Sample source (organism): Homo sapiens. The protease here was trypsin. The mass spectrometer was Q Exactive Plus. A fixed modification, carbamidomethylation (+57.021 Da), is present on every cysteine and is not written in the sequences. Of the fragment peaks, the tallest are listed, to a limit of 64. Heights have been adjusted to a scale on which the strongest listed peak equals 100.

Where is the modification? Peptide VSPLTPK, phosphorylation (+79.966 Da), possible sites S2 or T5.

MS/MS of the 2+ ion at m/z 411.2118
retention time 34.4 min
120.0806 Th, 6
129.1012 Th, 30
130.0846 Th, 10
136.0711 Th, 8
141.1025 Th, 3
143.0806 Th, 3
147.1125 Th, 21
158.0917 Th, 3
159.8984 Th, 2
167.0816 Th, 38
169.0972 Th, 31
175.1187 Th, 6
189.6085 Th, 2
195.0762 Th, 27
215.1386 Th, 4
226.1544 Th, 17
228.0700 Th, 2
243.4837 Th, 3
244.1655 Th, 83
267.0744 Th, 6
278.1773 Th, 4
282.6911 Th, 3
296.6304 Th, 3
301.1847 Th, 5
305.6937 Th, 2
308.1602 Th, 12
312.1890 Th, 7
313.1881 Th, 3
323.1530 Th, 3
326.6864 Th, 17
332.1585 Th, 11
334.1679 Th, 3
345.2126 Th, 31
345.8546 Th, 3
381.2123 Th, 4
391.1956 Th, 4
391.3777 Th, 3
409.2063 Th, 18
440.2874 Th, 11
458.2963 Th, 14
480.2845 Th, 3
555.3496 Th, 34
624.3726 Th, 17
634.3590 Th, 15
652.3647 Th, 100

The location is S2: VS[Phospho]PLTPK. The fragment evidence, y3 at 345.2126, y4 at 458.2963 and y5 at 555.3496, agrees with S2 but not with T5.

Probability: 99%
Fragment annotation: 147.11 y1; 244.17 y2; 345.21 y3; 458.30 y4; 555.35 y5; 278.18 y5++; 267.07 b2; 129.10 y1-H2O; 130.08 y1-NH3; 226.15 y2-H2O; 440.29 y4-H2O; 624.37 y6-H3PO4; 169.10 b2-H3PO4; 480.28 b5-H3PO4; 215.14 internal LT; 312.19 internal PLT